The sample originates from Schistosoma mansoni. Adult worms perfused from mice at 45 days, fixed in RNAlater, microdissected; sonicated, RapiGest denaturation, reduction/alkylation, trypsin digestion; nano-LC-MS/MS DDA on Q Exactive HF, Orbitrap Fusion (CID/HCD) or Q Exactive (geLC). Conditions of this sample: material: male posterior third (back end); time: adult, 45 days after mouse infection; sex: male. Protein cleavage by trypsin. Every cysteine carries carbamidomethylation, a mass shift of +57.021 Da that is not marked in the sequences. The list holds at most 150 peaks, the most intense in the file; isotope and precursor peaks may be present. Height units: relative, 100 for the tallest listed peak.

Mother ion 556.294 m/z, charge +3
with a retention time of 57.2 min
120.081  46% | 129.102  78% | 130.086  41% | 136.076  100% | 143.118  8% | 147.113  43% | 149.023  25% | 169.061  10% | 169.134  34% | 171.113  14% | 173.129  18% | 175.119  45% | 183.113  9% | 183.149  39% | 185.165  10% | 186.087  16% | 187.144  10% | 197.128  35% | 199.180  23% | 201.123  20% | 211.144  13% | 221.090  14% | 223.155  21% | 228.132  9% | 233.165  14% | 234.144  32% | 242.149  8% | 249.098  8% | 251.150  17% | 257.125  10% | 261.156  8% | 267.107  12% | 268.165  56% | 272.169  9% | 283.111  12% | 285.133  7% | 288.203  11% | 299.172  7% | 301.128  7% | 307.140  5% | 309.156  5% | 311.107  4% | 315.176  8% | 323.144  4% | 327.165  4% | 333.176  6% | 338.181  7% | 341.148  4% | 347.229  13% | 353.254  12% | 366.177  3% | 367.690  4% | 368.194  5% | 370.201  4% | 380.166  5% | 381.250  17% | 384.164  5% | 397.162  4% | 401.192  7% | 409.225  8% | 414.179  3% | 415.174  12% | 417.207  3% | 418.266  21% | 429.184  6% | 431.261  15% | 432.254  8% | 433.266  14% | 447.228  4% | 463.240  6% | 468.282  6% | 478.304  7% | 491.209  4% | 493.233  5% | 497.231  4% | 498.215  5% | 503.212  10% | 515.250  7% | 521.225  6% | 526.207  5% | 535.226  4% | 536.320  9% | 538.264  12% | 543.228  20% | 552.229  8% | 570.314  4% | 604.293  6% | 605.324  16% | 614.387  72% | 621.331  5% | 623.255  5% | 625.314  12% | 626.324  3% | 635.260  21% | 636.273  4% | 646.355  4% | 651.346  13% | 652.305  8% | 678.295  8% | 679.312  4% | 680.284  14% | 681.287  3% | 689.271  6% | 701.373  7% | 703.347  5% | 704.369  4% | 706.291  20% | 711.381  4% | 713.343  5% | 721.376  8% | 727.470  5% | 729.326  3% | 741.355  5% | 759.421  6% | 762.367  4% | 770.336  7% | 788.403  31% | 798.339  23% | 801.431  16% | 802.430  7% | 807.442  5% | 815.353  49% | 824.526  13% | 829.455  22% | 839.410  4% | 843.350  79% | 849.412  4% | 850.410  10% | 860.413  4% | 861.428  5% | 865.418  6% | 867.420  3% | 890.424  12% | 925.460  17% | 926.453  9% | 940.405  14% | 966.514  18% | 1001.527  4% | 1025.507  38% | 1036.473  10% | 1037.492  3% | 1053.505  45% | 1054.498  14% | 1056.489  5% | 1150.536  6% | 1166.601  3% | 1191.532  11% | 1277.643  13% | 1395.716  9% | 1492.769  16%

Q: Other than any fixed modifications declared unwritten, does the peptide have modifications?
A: No, none.

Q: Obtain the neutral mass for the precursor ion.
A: 1665.860 Da [(m/z − 1.00728) × 3].

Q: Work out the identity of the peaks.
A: 147.11: y1, 234.14: y2, 347.23: y3, 418.27: y4, 614.39: y6, 727.47: y7, 824.53: y8, 221.09: b2, 429.18: b4, 543.23: b5, 706.29: b6, 843.35: b7, 940.41: b8, 1053.51: b9, 1150.54: b10, 625.31: b11^2, 129.10: y1-H2O, 130.09: y1-NH3, 201.12: y4-NH3^2, 526.21: b5-NH3, 689.27: b6-NH3, 1036.47: b9-NH3, 652.31: b12-NH3^2, 401.19: a4, 678.30: a6, 815.35: a7, 268.17: internal PVA, 323.14: internal AHN, 380.17: internal GAHN, 381.25: internal LPVA, 415.17: internal HNY, 468.28: internal PVALS, 478.30: internal PLPVA, 552.23: internal HNYH, 136.08: imm. Y

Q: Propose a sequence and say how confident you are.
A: YGAHNYHPLPVALSK - 99%